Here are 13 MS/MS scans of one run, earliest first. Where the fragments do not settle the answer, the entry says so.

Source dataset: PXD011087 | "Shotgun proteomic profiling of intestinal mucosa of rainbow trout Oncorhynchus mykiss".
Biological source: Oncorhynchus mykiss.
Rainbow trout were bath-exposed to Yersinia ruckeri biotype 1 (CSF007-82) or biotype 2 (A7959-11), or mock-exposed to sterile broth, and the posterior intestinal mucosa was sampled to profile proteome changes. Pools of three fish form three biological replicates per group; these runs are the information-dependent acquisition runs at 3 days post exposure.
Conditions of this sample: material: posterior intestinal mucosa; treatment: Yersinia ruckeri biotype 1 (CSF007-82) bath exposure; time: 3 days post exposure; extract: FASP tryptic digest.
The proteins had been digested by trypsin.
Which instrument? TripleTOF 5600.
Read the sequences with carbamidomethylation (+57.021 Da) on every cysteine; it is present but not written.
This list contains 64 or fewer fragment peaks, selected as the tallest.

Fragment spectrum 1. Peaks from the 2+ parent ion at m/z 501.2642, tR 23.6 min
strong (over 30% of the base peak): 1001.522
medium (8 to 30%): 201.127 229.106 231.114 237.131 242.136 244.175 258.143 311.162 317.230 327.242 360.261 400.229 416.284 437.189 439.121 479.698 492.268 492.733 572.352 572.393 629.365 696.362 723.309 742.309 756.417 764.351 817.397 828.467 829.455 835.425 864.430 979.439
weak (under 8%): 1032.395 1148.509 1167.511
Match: unidentified

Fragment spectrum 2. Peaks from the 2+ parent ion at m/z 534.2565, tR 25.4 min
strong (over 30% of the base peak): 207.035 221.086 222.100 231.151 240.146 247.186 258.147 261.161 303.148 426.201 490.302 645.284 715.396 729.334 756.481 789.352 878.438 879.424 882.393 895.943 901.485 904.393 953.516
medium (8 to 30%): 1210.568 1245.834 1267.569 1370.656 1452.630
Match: no confident match

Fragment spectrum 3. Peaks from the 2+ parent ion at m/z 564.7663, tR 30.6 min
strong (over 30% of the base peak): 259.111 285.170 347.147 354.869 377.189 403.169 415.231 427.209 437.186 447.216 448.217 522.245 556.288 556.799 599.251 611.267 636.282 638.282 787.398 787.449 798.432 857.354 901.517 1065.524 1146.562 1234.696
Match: no peptide assigned

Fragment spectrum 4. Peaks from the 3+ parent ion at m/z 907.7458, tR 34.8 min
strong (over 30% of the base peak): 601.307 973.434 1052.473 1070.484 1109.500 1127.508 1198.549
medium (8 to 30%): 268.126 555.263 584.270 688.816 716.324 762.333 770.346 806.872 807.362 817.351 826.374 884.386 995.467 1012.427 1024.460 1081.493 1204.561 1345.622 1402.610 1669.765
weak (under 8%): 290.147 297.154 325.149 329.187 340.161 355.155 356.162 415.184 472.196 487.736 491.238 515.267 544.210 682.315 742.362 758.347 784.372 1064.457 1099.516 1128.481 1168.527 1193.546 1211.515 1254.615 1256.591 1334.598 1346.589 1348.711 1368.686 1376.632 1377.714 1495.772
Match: no reliable match

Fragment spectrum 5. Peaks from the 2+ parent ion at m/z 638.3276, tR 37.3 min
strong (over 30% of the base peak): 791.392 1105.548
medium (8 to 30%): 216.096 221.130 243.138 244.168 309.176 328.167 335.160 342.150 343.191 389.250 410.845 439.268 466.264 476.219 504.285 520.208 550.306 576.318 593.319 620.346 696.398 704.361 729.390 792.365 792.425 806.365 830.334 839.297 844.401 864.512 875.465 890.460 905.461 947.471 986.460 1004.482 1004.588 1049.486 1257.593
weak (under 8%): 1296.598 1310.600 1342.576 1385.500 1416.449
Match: AVTGGVSEADLTR
How sure: 50%
Other candidates: AVASGVSEADLTR, 45%
The evidence is split between these peptides.
Annotation (best match): y7+ (791.392), y11+ (1105.548), y3+ (389.250), y8+ (890.460), y10+ (1004.482), y9+ (947.471), internal TGG (216.096), y4+ (504.285), y6+ (704.361), a3+ (244.168)

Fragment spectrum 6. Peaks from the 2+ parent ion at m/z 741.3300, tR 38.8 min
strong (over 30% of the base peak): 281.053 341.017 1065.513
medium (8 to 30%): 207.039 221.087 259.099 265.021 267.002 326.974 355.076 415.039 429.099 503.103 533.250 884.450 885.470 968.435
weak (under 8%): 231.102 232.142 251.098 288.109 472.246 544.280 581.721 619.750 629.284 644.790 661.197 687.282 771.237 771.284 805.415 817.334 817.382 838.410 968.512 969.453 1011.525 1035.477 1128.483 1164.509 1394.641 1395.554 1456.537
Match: SYHYNQQQSNGR
How sure: 30%
Other candidates: anything else, 70%
Annotation: y11+ (1394.641), y2+ (232.142), b2+ (251.098), y7+ (817.382)

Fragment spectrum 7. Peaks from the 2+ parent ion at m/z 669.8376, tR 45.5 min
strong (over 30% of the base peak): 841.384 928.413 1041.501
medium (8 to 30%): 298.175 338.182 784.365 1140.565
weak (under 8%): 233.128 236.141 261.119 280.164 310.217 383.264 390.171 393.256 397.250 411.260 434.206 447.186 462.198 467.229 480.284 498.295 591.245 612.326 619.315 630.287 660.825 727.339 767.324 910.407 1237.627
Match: unknown

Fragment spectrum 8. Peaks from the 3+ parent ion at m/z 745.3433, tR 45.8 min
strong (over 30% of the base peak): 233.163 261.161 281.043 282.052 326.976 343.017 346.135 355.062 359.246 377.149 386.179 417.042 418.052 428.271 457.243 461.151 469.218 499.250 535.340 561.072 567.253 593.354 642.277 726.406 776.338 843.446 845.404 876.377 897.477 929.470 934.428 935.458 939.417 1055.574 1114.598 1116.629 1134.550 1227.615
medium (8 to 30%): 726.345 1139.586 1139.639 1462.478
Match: no reliable match

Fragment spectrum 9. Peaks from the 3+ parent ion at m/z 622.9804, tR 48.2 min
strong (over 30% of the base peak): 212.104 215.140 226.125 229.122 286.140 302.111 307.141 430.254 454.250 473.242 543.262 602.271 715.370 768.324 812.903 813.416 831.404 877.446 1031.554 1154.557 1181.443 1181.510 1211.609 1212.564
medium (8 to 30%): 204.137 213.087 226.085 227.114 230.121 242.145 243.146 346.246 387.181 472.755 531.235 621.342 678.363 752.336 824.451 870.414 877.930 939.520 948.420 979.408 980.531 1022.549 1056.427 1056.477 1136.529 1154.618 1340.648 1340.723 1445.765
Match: IEGDIKGPNLDIEGPDGK
How sure: 90%
Formula: C80H131N21O30; Residues the ladder does not order: E2-K6, G7-D11, I12-E13, G14-D16, G17-K18
Annotation: y12+ (1211.609), y5+ (473.242), y7+ (715.370), y17++ (877.446), a2+ (215.140), y2+ (204.137)

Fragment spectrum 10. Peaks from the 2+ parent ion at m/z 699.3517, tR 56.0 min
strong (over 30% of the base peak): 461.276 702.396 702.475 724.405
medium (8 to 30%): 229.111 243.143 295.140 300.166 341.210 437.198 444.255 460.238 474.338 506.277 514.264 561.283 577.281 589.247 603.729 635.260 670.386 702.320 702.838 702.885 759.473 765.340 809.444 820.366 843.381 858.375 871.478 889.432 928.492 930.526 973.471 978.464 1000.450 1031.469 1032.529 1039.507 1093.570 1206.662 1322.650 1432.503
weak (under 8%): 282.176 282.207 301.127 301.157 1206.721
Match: unidentified

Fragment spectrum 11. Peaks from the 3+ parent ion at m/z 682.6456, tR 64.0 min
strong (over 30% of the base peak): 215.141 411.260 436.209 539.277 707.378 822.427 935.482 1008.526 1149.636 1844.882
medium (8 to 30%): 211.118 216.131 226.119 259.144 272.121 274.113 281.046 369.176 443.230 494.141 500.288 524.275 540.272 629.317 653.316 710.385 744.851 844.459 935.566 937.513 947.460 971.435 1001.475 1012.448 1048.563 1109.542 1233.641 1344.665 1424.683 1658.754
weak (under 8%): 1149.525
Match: no confident match

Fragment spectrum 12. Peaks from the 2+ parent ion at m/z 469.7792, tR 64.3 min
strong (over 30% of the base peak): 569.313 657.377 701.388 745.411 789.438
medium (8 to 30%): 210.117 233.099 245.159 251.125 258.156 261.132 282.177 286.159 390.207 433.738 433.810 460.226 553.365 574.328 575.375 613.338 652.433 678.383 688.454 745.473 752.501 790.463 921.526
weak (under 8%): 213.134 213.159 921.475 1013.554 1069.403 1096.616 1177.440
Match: no reliable match

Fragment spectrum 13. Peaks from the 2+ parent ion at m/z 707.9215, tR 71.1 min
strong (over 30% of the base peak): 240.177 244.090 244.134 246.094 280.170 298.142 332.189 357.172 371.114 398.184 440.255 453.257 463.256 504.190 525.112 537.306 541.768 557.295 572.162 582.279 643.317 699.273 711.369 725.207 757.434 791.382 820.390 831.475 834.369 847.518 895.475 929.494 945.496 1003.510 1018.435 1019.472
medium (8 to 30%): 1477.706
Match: unidentified